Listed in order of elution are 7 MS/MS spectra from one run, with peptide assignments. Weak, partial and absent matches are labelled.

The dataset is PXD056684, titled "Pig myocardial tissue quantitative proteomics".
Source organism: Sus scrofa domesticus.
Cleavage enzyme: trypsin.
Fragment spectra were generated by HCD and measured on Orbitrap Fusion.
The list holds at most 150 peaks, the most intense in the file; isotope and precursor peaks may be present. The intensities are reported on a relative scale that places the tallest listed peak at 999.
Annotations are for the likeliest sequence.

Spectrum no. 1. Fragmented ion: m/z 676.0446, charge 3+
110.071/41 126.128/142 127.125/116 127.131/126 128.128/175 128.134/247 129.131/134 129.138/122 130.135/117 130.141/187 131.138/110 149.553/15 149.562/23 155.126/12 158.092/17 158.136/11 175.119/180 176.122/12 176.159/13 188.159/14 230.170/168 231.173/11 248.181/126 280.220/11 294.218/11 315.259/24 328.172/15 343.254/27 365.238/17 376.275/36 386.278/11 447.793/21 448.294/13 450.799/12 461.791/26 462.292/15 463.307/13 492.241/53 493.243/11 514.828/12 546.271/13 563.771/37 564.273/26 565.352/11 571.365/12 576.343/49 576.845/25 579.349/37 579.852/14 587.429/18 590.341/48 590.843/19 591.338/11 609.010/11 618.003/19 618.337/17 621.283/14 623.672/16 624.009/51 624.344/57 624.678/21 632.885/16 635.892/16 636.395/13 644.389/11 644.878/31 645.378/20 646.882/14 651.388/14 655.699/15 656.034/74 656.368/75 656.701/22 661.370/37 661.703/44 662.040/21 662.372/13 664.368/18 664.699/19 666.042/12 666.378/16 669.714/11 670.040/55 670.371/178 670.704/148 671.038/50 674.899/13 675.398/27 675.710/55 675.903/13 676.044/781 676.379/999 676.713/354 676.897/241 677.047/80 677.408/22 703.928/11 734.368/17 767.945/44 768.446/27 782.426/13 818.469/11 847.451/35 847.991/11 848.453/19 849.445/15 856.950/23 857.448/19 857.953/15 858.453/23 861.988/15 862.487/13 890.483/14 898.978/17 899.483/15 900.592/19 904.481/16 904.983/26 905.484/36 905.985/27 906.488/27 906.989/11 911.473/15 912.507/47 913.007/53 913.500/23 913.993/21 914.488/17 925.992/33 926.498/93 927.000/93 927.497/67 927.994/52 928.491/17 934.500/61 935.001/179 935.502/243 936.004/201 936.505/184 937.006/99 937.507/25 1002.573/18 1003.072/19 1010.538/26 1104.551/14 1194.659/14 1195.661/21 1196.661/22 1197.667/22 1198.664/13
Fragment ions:
reporter: 126.128
reporter: 127.125
reporter: 127.131
reporter: 128.128
reporter: 128.134
reporter: 129.131
reporter: 129.138
reporter: 130.135
reporter: 130.141
reporter: 131.138
y_1-NH3: 158.092
y_1: 175.119
y_1 iso1: 176.122
intact tag: 230.170
intact tag iso1: 231.173
b_1^2: 294.218
b_3^2: 386.278
b_4^2: 450.799
y_4: 492.241
y_4 iso1: 493.243
b_5^2: 514.828
y_9^2: 563.771
y_9^2 iso1: 564.273
b_1: 587.429
b_6^2: 590.341
b_6^2 iso1: 590.843
y_5: 621.283
b_7^2: 646.882
parent-H2O^3: 670.040
parent-NH3^3: 670.371
parent-NH3^3 iso1: 670.704
parent-NH3^3 iso2: 671.038
parent^3: 676.044
parent^3 iso1: 676.379
parent^3 iso2: 676.713
parent^3 iso3: 677.047
y_6: 734.368
b_9^2: 767.945
b_9^2 iso1: 768.446
b_10^2: 818.469
y_7: 847.451
y_7 iso1: 848.453
b_11^2: 861.988
b_11^2 iso1: 862.487
b_4: 900.592
b_12^2: 926.498
b_12^2 iso1: 927.000
b_12^2 iso2: 927.497
b_12^2 iso3: 927.994
Possible peptides:
- (tmt)-K(tmt)LAEQELIETSER with a sodium ion in place of a proton (+21.982 Da) (unlocalised), 0.90

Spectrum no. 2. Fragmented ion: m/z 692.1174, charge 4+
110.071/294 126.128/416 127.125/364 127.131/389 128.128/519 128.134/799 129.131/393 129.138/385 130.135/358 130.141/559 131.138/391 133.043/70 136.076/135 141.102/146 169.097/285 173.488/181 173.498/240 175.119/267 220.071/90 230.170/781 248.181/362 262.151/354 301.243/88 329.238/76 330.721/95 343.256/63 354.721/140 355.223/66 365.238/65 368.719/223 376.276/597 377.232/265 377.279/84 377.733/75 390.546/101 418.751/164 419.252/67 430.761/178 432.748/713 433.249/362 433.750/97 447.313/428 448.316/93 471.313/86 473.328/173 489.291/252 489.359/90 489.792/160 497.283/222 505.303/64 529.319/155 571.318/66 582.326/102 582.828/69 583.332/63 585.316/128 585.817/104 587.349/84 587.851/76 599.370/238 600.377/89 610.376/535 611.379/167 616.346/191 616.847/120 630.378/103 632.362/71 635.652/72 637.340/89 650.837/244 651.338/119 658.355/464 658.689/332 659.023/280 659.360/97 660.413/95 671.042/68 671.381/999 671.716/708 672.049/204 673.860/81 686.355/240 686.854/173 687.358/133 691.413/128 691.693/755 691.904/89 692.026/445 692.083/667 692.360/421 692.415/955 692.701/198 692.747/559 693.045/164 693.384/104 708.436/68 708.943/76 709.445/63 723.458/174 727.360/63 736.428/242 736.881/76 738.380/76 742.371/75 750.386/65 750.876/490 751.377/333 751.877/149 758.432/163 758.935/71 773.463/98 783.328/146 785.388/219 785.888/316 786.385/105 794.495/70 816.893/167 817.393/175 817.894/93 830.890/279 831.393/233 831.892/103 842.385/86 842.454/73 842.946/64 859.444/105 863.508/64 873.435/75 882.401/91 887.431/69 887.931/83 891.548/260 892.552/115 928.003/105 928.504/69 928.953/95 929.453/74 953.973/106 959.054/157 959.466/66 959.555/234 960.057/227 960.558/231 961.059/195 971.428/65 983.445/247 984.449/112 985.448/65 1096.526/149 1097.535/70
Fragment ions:
Imm-H: 110.071
reporter: 126.128
reporter: 127.125
reporter: 127.131
reporter: 128.128
reporter: 128.134
reporter: 129.131
reporter: 129.138
reporter: 130.135
reporter: 130.141
reporter: 131.138
Imm-C(cam): 133.043
Imm-Y: 136.076
intact tag: 230.170
y_1: 376.276
y_1 iso1: 377.279
b_5^3: 390.546
y_2: 447.313
y_2 iso1: 448.316
b_4^2: 505.303
b_5^2: 585.316
b_5^2 iso1: 585.817
y_3: 610.376
y_3 iso1: 611.379
b_6^2: 650.837
b_6^2 iso1: 651.338
b_7^2: 686.355
b_7^2 iso1: 686.854
b_7^2 iso2: 687.358
y_4: 723.458
b_8^2: 750.876
b_8^2 iso1: 751.377
b_8^2 iso2: 751.877
y_5: 794.495
b_9^2: 830.890
b_9^2 iso1: 831.393
b_9^2 iso2: 831.892
b_10^2: 887.431
b_10^2 iso1: 887.931
y_6: 891.548
y_6 iso1: 892.552
b_11-H2O^2: 928.953
b_11-H2O^2 iso1: 929.453
Possible peptides:
- (tmt)-K(tmt)H(cam)NNC(cam)MAEC(cam)LTPAIYAK(tmt), 0.70
- anything else, 0.30

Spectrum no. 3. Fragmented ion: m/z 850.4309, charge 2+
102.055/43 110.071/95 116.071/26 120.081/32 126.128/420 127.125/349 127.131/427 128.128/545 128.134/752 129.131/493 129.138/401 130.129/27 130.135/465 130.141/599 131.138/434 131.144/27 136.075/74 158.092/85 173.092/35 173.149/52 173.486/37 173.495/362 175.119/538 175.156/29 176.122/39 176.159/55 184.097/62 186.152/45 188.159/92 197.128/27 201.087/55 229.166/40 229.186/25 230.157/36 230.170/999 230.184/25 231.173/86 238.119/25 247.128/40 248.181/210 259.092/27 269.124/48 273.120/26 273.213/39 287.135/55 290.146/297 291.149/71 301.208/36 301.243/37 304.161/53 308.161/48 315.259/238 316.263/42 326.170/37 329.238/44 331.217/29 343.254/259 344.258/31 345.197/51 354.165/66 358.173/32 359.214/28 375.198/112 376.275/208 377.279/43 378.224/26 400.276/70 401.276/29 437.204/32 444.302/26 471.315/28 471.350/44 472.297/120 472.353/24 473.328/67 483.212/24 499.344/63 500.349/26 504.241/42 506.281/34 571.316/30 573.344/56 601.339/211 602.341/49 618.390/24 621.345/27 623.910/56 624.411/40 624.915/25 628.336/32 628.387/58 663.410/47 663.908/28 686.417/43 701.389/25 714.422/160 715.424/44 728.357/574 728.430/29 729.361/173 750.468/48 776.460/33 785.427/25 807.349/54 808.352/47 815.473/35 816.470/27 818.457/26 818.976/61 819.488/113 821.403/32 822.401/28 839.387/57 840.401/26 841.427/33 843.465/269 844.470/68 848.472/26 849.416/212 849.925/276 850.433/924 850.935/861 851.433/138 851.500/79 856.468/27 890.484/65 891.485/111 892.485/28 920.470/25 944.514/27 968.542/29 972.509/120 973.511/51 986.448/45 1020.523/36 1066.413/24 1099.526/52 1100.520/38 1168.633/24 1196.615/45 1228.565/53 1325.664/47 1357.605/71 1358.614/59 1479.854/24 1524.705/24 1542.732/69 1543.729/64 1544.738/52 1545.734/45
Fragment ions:
Imm-E: 102.055
reporter: 126.128
reporter: 127.125
reporter: 127.131
reporter: 128.128
reporter: 128.134
reporter: 129.131
reporter: 129.138
reporter: 130.129
reporter: 130.135
reporter: 130.141
reporter: 131.138
reporter: 131.144
y_1-NH3: 158.092
y_1: 175.119
y_1 iso1: 176.122
intact tag: 230.170
intact tag iso1: 231.173
y_2-NH3: 287.135
y_2: 304.161
a_1: 315.259
a_1 iso1: 316.263
b_1: 343.254
b_1 iso1: 344.258
internal EE(-h2o)I: 354.165
y_3-NH3: 358.173
y_3: 375.198
a_2: 444.302
b_2: 472.297
internal LEEE(-h2o): 483.212
y_4: 504.241
a_3: 573.344
b_3: 601.339
b_3 iso1: 602.341
b_4: 714.422
b_4 iso1: 715.424
y_6: 728.357
y_6 iso1: 729.361
a_5: 815.473
a_5 iso1: 816.470
y_7-H2O: 839.387
parent-H2O^2: 841.427
b_5: 843.465
b_5 iso1: 844.470
parent^2: 850.433
parent^2 iso1: 850.935
parent^2 iso2: 851.433
a_6: 944.514
b_6: 972.509
b_6 iso1: 973.511
y_8: 986.448
y_9: 1099.526
y_9 iso1: 1100.520
a_8: 1168.633
b_8: 1196.615
y_10: 1228.565
b_9: 1325.664
y_11: 1357.605
y_11 iso1: 1358.614
Possible peptides:
- (tmt)-IEELEEE(-h2o)IEAER, 0.45
- (tmt)-IEELEEE(-h2o)LEAER, 0.45
I/L variants: identical fragment masses.

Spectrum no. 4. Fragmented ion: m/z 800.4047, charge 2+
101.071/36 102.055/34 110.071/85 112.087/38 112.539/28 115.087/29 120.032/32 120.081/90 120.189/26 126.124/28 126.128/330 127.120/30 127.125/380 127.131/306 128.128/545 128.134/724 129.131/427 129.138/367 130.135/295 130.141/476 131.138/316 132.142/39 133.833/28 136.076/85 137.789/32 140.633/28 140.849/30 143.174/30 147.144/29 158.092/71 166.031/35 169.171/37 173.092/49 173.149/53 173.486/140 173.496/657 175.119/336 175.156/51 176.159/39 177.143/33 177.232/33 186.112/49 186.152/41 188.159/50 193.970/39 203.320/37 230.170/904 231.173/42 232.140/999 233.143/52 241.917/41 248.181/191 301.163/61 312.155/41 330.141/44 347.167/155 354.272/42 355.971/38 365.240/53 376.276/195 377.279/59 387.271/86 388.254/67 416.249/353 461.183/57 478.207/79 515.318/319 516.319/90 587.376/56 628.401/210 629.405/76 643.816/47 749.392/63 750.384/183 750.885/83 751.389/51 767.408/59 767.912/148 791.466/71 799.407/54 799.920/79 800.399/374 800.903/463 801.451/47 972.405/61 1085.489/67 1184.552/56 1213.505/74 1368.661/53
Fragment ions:
Imm-E: 102.055
Imm-R-NH3: 112.087
reporter: 126.124
reporter: 126.128
reporter: 127.120
reporter: 127.125
reporter: 127.131
reporter: 128.128
reporter: 128.134
reporter: 129.131
reporter: 129.138
reporter: 130.135
reporter: 130.141
reporter: 131.138
reporter iso1: 132.142
Imm-Y: 136.076
y_1-NH3: 158.092
y_1: 175.119
intact tag: 230.170
intact tag iso1: 231.173
y_2: 232.140
y_2 iso1: 233.143
y_3-NH3: 330.141
y_3: 347.167
a_1: 388.254
b_1: 416.249
y_4-NH3: 461.183
y_4: 478.207
b_2: 515.318
b_2 iso1: 516.319
b_3: 628.401
b_3 iso1: 629.405
b_4: 791.466
parent^2: 800.399
parent^2 iso1: 800.903
y_8: 972.405
y_9: 1085.489
y_10: 1184.552
b_9: 1368.661
Possible peptides:
- (tmt)-WVIYTTEMN(deam)GR, 0.99

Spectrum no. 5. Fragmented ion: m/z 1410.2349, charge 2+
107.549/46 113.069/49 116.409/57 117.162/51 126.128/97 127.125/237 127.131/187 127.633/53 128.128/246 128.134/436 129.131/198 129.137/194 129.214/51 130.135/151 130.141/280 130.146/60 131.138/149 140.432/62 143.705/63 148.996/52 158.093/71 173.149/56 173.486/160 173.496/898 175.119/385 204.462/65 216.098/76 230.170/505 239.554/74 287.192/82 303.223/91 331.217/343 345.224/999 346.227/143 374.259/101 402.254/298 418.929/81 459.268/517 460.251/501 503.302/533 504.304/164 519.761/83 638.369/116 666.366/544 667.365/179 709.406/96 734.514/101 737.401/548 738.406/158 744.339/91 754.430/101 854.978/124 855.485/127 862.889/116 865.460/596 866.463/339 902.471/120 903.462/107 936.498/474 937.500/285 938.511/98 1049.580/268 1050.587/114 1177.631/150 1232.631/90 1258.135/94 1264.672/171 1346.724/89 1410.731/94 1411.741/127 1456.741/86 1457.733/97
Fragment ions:
reporter: 126.128
reporter: 127.125
reporter: 127.131
reporter: 128.128
reporter: 128.134
reporter: 129.131
reporter: 129.137
reporter: 130.135
reporter: 130.141
reporter: 130.146
reporter: 131.138
y_1-NH3: 158.093
y_1: 175.119
internal QS: 216.098
intact tag: 230.170
a_1: 303.223
b_1: 331.217
y_3: 345.224
y_3 iso1: 346.227
a_2: 374.259
b_2: 402.254
y_4: 459.268
b_3: 503.302
b_3 iso1: 504.304
a_4: 638.369
b_4: 666.366
b_4 iso1: 667.365
a_5: 709.406
b_5: 737.401
b_5 iso1: 738.406
b_6: 865.460
b_6 iso1: 866.463
y_8: 902.471
b_7: 936.498
b_7 iso1: 937.500
b_7 iso2: 938.511
b_8: 1049.580
b_8 iso1: 1050.587
b_9: 1177.631
b_10: 1264.672
b_11-NH3: 1346.724
y_13: 1456.741
y_13 iso1: 1457.733
Possible peptides:
- (tmt)-TATYAQALQSVPETQVSQLDNGLR, 0.99

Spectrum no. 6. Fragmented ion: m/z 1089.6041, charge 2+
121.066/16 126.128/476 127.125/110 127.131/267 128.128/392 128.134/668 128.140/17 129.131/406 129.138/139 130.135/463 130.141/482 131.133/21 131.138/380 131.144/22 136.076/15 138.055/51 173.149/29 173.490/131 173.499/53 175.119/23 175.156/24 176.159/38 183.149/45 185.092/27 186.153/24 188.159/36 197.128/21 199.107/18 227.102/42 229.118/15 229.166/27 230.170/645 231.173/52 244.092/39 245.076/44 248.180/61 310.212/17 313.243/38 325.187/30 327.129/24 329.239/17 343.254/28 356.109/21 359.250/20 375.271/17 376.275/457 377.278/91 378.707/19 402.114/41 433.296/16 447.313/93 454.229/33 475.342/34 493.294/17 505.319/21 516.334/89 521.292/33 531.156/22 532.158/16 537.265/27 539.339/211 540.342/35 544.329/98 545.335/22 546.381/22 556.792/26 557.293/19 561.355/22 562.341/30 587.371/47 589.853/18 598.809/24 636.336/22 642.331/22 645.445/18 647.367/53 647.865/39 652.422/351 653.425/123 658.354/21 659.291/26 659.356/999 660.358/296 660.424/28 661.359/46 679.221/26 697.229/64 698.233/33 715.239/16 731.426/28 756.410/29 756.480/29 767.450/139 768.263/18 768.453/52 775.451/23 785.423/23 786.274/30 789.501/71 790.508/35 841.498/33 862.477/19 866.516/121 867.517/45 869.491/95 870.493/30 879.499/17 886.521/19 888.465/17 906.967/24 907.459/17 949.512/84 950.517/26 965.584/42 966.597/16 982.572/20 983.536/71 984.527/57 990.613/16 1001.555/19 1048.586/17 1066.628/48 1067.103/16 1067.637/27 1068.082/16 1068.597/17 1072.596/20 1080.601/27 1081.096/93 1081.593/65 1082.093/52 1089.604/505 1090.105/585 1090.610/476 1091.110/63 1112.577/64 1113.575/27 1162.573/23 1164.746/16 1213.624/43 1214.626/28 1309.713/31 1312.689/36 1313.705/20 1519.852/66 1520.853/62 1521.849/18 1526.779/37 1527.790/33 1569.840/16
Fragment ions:
reporter: 126.128
reporter: 127.125
reporter: 127.131
reporter: 128.128
reporter: 128.134
reporter: 128.140
reporter: 129.131
reporter: 129.138
reporter: 130.135
reporter: 130.141
reporter: 131.133
reporter: 131.138
reporter: 131.144
Imm-Y: 136.076
internal DL: 229.118
intact tag: 230.170
intact tag iso1: 231.173
internal NE: 244.092
internal PLN: 325.187
y_1-NH3: 359.250
y_1: 376.275
y_1 iso1: 377.278
internal PLNE: 454.229
a_2: 516.334
y_2: 539.339
y_2 iso1: 540.342
b_2: 544.329
b_2 iso1: 545.335
b_7^2: 556.792
b_7^2 iso1: 557.293
b_8-NH3^2: 598.809
b_3-NH3: 642.331
y_3: 652.422
y_3 iso1: 653.425
b_3: 659.356
b_3 iso1: 660.358
b_3 iso2: 661.359
b_4: 756.410
y_4: 767.450
y_4 iso1: 768.453
a_5: 841.498
y_5: 866.516
y_5 iso1: 867.517
b_5: 869.491
b_5 iso1: 870.493
y_6: 965.584
b_6: 983.536
y_7: 1066.628
y_7 iso1: 1067.637
parent-H2O^2: 1080.601
parent-NH3^2: 1081.096
parent-NH3^2 iso1: 1081.593
parent-NH3^2 iso2: 1082.093
parent^2: 1089.604
parent^2 iso1: 1090.105
parent^2 iso2: 1090.610
parent^2 iso3: 1091.110
b_7: 1112.577
b_7 iso1: 1113.575
b_8: 1213.624
b_8 iso1: 1214.626
y_9: 1309.713
b_9: 1312.689
y_11: 1519.852
y_11 iso1: 1520.853
y_11 iso2: 1521.849
b_11: 1526.779
b_11 iso1: 1527.790
Possible peptides:
- (tmt)-NK(lac)DPLNETVVDLYK(tmt), 0.75
- anything else, 0.25

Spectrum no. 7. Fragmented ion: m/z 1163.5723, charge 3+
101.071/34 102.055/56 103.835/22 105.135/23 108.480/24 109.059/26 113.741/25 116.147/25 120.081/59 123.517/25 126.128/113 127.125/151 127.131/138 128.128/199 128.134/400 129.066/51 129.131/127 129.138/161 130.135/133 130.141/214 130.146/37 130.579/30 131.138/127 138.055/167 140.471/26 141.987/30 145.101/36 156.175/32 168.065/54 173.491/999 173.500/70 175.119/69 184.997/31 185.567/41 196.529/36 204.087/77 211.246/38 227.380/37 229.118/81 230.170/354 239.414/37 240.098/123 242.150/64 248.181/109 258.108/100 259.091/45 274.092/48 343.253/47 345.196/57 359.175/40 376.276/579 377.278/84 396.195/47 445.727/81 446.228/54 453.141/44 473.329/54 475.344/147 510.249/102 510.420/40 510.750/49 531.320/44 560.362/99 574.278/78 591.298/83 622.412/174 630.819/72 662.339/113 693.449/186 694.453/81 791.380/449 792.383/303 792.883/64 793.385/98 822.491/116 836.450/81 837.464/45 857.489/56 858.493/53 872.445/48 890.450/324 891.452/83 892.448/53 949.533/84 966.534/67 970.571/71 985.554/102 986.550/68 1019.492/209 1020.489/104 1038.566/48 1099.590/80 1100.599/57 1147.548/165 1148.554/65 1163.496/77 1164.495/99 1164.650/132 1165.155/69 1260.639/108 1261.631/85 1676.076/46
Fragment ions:
Imm-Q: 101.071
Imm-E: 102.055
Imm-F: 120.081
reporter: 126.128
reporter: 127.125
reporter: 127.131
reporter: 128.128
reporter: 128.134
internal AG: 129.066
reporter: 129.131
reporter: 129.138
reporter: 130.135
reporter: 130.141
reporter: 130.146
reporter: 131.138
internal EV: 229.118
intact tag: 230.170
internal EQ-H2O: 240.098
internal QL: 242.150
internal EQ: 258.108
y_1: 376.276
y_1 iso1: 377.278
y_2: 475.344
b_3: 591.298
y_3: 622.412
b_4: 662.339
y_4: 693.449
y_4 iso1: 694.453
b_5: 791.380
b_5 iso1: 792.383
b_5 iso2: 793.385
y_5: 822.491
b_6-H2O: 872.445
b_6: 890.450
b_6 iso1: 891.452
b_6 iso2: 892.448
y_6: 985.554
y_6 iso1: 986.550
b_7: 1019.492
b_7 iso1: 1020.489
y_7: 1099.590
y_7 iso1: 1100.599
b_8: 1147.548
b_8 iso1: 1148.554
b_9: 1260.639
Possible peptides:
- (tmt)-MTEAEVEQLLAGQEDANGC(cam)INYEAFVK(tmt) via the M+1 peak, 0.50
- (tmt)-MTEAEVEQLLAGQEDAN(deam)GC(cam)INYEAFVK(tmt), 0.45
Deamidation and a 13C precursor both add about 1 Da.